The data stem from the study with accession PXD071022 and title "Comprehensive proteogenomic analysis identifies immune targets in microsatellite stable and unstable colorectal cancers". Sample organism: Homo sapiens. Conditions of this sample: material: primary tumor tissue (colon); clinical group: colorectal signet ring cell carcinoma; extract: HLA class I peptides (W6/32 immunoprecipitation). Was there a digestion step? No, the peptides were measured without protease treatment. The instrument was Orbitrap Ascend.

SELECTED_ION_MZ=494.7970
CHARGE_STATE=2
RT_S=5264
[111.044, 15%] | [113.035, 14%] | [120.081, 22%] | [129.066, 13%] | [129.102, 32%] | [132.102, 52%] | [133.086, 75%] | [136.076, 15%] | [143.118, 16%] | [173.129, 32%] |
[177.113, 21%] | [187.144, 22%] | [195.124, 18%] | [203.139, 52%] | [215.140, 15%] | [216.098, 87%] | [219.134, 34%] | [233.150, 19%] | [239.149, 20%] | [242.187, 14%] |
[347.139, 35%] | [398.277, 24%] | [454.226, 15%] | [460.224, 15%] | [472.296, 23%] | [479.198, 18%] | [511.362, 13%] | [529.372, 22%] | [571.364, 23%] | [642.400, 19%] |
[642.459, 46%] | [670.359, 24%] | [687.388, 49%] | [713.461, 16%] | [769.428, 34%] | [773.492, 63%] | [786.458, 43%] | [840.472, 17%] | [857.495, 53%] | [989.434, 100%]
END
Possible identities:
#1 TNMLKVVAL (prob. 99%)
Precursor error: +0.8 ppm | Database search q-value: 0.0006 | Source protein: Transcription termination factor 2 (TTF2, Q9UNY4) | Protein positions: 1019-1027 | Species: Homo sapiens | Precursor neutral mass: 987.579 Da | Order not shown by the fragments: T1-N2, K5-V6
Interpreted peaks:
mz,ion
132.102,y1
203.139,y2
216.098,b2
242.187,int(LK)
347.139,b3
398.277,int(KVVA)
460.224,b4
472.296,int(MLKV)
529.372,y5
642.459,y6
670.359,b6-NH3
687.388,b6
769.428,b7-NH3
773.492,y7
786.458,b7
840.472,b8-NH3
857.495,b8